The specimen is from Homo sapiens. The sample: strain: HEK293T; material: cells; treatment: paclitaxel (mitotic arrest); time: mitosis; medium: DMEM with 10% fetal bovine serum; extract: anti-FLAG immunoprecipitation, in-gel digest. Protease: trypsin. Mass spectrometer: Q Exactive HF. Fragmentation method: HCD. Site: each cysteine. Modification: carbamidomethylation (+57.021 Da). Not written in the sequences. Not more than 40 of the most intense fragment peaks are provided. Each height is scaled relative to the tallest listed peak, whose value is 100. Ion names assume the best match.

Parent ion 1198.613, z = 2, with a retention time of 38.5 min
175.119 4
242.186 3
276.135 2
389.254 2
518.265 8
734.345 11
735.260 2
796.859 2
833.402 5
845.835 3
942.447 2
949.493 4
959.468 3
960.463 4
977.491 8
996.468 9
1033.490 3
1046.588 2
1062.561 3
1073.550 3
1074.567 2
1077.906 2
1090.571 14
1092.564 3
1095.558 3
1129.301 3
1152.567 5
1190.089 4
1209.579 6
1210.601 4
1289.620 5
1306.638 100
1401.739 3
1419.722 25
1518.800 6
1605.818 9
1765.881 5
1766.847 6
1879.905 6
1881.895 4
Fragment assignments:
ion	m/z
y1 +R	175.119
y4 +TQN	518.265
y6 +SE	734.345
y7 +V	833.402
y8 +Y	996.468
y9 +V	1095.558
y10 +G	1152.567
y11 +G	1209.579
y12 +P	1306.638
y13 +L	1419.722
y14 +V	1518.800
y15 +S	1605.818
y16 +C	1765.881
y17 +N	1879.905
b2 +LK	242.186
b3 +F	389.254
b8	977.491
b9 +L	1090.571
y12-NH3	1289.620
y13-H2O	1401.739
b8-H2O	959.468
b8-NH3	960.463
b9-NH3	1073.550
a8	949.493
parent-NH3 2+	1190.089
int(FQ)	276.135
Match: LKFQNCSVLPGGVYVSETQNR (confidence 0.99)
PTMs: only the fixed ones | Molecular formula: C104H166N30O33S | Monoisotopic mass: 2395.1954 Da | Share of listed intensity explained: 86% | Bond coverage: 16 of 20 | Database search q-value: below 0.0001 | Source protein: Nuclear pore complex protein Nup160 (NUP160, Q12769) | Location: 130-150